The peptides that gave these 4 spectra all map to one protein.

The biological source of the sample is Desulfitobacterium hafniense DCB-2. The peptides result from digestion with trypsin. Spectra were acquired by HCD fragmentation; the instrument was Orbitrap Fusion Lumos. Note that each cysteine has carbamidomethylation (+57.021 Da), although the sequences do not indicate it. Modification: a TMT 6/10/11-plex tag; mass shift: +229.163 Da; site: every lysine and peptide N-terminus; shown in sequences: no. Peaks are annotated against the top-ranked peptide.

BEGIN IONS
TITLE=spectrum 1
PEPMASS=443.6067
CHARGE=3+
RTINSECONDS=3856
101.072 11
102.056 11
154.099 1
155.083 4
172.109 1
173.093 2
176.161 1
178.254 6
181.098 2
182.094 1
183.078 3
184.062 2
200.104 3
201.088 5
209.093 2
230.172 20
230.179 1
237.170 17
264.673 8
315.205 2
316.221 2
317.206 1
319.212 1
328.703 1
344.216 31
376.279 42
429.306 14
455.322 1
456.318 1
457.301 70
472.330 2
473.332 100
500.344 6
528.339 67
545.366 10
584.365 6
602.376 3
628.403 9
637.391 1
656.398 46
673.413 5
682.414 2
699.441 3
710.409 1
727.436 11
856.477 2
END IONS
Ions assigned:
376.279  y1
473.332  y2
237.170  y2 2+
602.376  y3
673.413  y4
344.216  b1
457.301  b2
528.339  b3
656.398  b4
727.436  b5
856.477  b6
455.322  y2-H2O
584.365  y3-H2O
710.409  b5-NH3
316.221  a1
429.306  a2
500.344  a3
628.403  a4
699.441  a5
172.109  int. AQ-CO
173.093  int. AE-CO
183.078  int. AE-H2O
200.104  int. AQ
201.088  int. AE
101.072  Imm-Q
102.056  Imm-E
230.172  tag ion
Peptide candidates: {"NLAQAEPK": "99%"}

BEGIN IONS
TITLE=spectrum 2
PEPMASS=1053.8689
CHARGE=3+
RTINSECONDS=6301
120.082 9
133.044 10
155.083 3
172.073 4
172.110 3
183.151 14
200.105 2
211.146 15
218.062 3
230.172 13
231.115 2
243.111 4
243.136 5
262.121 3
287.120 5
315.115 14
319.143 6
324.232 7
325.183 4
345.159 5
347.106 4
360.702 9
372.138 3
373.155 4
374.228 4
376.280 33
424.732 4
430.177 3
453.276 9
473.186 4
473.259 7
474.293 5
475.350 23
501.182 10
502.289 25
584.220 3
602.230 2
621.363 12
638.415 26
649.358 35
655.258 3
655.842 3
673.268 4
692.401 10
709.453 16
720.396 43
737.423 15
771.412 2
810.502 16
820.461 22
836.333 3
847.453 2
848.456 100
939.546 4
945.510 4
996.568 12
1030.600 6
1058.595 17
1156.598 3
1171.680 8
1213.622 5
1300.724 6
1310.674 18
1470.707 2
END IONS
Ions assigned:
376.280  y1
475.350  y2
638.415  y3
709.453  y4
810.502  y5
939.546  y6
996.568  y7
1156.598  y8
1213.622  y9
1310.674  y10
655.842  y10 2+
1470.707  y11
374.228  b2
502.289  b3
649.358  b4
720.396  b5
848.456  b6
945.510  b7
1058.595  b8
1171.680  b9
1300.724  b10
474.293  a3
621.363  a4
692.401  a5
820.461  a6
1030.600  a8
155.083  int. PG
172.073  int. NG
172.110  int. AQ-CO
183.151  int. PL-CO
200.105  int. AQ
211.146  int. PL
218.062  int. GC
243.111  int. NGA
243.136  int. LE
262.121  int. FN
315.115  int. CPG
319.143  int. FNG
324.232  int. PLL
347.106  int. CGE
372.138  int. PGCG
453.276  int. PLLE
501.182  int. PGCGE
602.230  int. PGCGET
120.082  Imm-F
133.044  Imm-C(cam)
230.172  tag ion
Peptide candidates: {"GSQFAQPLLEFNGACPGCGETAYVK": "99%"}

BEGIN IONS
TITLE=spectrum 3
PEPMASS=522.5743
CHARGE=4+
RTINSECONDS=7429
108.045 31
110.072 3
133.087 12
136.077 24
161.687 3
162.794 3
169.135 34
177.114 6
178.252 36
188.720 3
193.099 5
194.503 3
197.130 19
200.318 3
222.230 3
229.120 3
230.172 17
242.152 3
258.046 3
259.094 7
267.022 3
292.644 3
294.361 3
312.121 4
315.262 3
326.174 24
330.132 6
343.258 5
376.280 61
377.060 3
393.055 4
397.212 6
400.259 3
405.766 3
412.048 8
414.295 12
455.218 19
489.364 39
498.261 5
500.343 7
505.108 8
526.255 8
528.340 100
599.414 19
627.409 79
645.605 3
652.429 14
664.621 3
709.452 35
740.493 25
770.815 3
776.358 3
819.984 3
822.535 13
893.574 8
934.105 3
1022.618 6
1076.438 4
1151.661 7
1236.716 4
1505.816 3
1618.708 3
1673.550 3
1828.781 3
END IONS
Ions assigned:
376.280  y1
489.364  y2
652.429  y3
709.452  y4
822.535  y5
893.574  y6
1022.618  y7
1151.661  y8
343.258  b1
414.295  b2
528.340  b3
627.409  b4
740.493  b5
315.262  a1
500.343  a3
599.414  a4
169.135  int. PV-CO
197.130  int. PV
229.120  int. VE
242.152  int. ALG
259.094  int. EE
312.121  int. EEA-H2O
326.174  int. PVE
330.132  int. EEA
455.218  int. PVEE
526.255  int. PVEEA
136.077  Imm-Y
230.172  tag ion
Peptide candidates: {"LANVIPVEEALGYLK": "99%"}

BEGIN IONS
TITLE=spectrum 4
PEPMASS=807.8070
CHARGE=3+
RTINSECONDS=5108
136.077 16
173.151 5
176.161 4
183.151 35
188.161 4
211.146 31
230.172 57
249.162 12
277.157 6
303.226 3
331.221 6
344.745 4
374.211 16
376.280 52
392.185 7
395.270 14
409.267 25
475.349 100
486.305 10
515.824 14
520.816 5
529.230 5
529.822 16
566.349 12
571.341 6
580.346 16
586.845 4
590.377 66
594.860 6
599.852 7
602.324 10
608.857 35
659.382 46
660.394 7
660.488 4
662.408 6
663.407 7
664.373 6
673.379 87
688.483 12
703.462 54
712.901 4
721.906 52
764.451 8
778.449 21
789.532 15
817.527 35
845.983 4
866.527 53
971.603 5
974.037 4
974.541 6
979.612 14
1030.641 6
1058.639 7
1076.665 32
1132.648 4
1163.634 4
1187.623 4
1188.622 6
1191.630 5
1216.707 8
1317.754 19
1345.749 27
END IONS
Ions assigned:
376.280  y1
475.349  y2
590.377  y3
703.462  y4
866.527  y5
979.612  y6
1076.665  y7
331.221  b1
688.483  b2
344.745  b2 2+
817.527  b3
409.267  b3 2+
971.603  b5
486.305  b5 2+
1058.639  b6
529.822  b6 2+
580.346  b7 2+
1216.707  b8
608.857  b8 2+
1345.749  b9
673.379  b9 2+
721.906  b10 2+
778.449  b11 2+
974.037  b14 2+
520.816  b6-H2O 2+
571.341  b7-H2O 2+
599.852  b8-H2O 2+
664.373  b9-H2O 2+
712.901  b10-H2O 2+
303.226  a1
660.488  a2
789.532  a3
1030.641  a6
1317.754  a9
183.151  int. PL-CO
211.146  int. PL
249.162  int. LY-CO
277.157  int. LY
374.211  int. PLY
392.185  int. YLD
529.230  int. PGSTGE
602.324  int. PLYLD
136.077  Imm-Y
230.172  tag ion
974.541  b14 2+ isotope
Peptide candidates: {"TKEPGSTGEPLYLDVK": "99%"}

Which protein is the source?
Pyruvate:ferredoxin oxidoreductase (Dhaf_0054, B8FY18).

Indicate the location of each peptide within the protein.
TKEPGSTGEPLYLDVK (329-344), NLAQAEPK (379-386), LANVIPVEEALGYLK (567-581), GSQFAQPLLEFNGACPGCGETAYVK (800-824).

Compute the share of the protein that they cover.
5% (64 of 1176 residues).